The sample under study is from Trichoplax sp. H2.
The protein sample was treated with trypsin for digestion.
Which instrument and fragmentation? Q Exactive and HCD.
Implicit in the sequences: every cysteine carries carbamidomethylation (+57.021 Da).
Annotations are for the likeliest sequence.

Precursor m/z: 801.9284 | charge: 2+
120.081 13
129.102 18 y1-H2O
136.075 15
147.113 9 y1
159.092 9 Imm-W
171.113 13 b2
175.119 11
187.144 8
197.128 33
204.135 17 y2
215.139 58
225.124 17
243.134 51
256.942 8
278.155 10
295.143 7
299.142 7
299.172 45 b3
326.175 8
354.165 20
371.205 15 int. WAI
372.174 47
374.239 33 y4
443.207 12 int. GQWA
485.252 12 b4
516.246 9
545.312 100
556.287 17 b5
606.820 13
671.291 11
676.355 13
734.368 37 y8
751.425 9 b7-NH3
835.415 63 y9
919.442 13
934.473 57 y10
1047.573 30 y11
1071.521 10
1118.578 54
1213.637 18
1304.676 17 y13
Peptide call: LGQWAIVTGSTDGIGK
Probability correct: 99%
Mods: none
Formula: C71H115N19O23
Mass error: +0.6 ppm
Intensity explained: 43%
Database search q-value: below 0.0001
Order not fixed by the main ion series: L1-G2, G9-D12, G13-I14
Apparently also in the isolation window: EIEIAQNEMPGLMK [z=2] - 243.134: b2, 278.155: y2, 372.174: b3, 545.312: y5, 676.355: y6, 919.442: y8